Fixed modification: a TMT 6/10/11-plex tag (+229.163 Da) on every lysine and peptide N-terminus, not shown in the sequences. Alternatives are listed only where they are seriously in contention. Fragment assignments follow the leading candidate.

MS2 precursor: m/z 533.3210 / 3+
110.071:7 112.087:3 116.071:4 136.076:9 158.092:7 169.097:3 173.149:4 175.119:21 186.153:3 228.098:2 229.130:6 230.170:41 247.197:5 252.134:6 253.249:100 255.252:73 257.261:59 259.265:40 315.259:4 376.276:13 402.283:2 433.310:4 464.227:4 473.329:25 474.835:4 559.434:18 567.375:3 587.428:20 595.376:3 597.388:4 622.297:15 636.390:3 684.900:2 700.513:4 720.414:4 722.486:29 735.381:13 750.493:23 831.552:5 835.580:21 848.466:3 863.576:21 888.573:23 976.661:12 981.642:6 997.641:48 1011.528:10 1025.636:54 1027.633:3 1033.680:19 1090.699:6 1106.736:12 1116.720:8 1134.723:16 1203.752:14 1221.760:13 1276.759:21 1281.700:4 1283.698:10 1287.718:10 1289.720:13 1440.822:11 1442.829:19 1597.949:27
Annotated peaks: 230.170 -> whole tag, 1597.949 -> parent, 750.493 -> b2, 175.119 -> y1, 863.576 -> b3, 835.580 -> a3, 587.428 -> b1, 1033.680 -> b5, 559.434 -> a1, 1134.723 -> b6, 622.297 -> y6, 1203.752 -> b7-H2O, 735.381 -> y7, 1221.760 -> b7, 976.661 -> b4, 1106.736 -> a6, 1011.528 -> y9, 136.076 -> Imm-Y, 1116.720 -> b6-H2O, 158.092 -> y1-NH3, 229.130 -> y2-NH3, 464.227 -> y4, 112.087 -> Imm-R-NH3, 848.466 -> y8
Peptide: KYLLGTSMAR
Estimated confidence: very high
Modifications: only the fixed ones | Molecular formula: C66[13C]8H126N16[15N]2O18S | Monoisotopic mass: 1596.9427 Da | Precursor mass error: -1.0 ppm | Matched intensity: 36%

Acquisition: Source organism: Lathyrus oleraceus subsp. oleraceus. Sample conditions: material: seed protein isolate. Cleavage enzyme: trypsin. The mass spectrometer used for acquisition was Q Exactive.